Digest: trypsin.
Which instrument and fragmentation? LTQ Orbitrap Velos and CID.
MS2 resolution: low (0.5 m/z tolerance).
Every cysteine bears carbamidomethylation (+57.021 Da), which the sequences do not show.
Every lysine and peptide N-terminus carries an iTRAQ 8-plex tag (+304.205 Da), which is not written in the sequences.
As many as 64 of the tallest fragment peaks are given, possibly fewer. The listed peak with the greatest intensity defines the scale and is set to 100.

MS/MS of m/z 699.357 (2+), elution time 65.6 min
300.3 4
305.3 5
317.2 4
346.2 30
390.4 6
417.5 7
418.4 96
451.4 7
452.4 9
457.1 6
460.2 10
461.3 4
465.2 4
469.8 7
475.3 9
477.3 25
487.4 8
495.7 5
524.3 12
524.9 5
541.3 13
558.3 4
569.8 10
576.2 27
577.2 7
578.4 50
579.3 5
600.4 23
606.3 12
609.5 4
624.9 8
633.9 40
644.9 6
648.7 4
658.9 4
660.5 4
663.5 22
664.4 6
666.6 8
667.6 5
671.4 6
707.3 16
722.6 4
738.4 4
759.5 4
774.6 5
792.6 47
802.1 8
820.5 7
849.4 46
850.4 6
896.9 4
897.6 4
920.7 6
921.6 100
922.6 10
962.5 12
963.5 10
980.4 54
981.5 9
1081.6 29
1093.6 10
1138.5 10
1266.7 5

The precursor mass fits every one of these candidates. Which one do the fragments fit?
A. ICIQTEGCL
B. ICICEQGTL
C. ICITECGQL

ICITECGQL, candidate C. Ion types: b and y; matched: 8 for A, 6 for B and 13 for C.

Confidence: near certain
Annotation: 300.3 y3-NH3, 317.2 y3, 390.4 a1, 418.4 b1, 460.2 y4-NH3, 477.3 y4, 578.4 b2, 579.3 b2 isotope, 606.3 y5, 663.5 a3, 707.3 y6, 774.6 b4-H2O, 792.6 b4, 820.5 y7, 921.6 b5, 922.6 b5 isotope, 962.5 y8-H2O, 980.4 y8, 981.5 y8 isotope, 1081.6 b6, 1138.5 b7, 1266.7 b8